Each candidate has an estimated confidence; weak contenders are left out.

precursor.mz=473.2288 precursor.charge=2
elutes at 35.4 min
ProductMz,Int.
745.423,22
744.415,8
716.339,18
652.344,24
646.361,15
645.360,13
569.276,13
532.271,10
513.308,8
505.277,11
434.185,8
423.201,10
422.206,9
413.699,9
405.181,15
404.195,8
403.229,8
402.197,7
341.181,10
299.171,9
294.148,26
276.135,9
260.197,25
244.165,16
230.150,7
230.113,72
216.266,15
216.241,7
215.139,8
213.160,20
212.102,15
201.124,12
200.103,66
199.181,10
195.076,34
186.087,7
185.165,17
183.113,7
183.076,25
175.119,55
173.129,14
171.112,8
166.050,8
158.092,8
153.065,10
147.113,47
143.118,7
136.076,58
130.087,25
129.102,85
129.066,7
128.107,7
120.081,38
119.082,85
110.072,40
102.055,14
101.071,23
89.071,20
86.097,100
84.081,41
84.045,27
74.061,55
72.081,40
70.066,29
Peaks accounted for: y1-H2O+ (129.102), b2+ (230.113), a1+ (74.061), y1+ (147.113), Imm-K-NH3 (84.081), Imm-F (120.081), Imm-Q-NH3 (84.045), y2+ (294.148), y1-NH3+ (130.087), y5-CH4SO+ (652.344), Imm-Q (101.071), y5+ (716.339), y3-NH3+ (405.181), b2-H2O+ (212.102), y4+ (569.276), y4-CH4SO+ (505.277), int. QFF (423.201), y2-H2O+ (276.135), y3+ (422.206), y3-H2O+ (404.195), y2-CH4SO+ (230.150)
Peptide candidates:
  TQFFQM[+15.9949]K: high
Precursor error: +0.5 ppm; Matched intensity: 39%; Backbone bonds with an ion: 5 of 6; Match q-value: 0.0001; From protein: Interferon induced protein with tetratricopeptide repeats 1B like 2 (Ifit1bl2, Q3U687); Residues: 295-301; Measured neutral mass: 944.443 Da

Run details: The sample analysed here came from Mus musculus. enzyme=trypsin. Acquired with HCD fragmentation.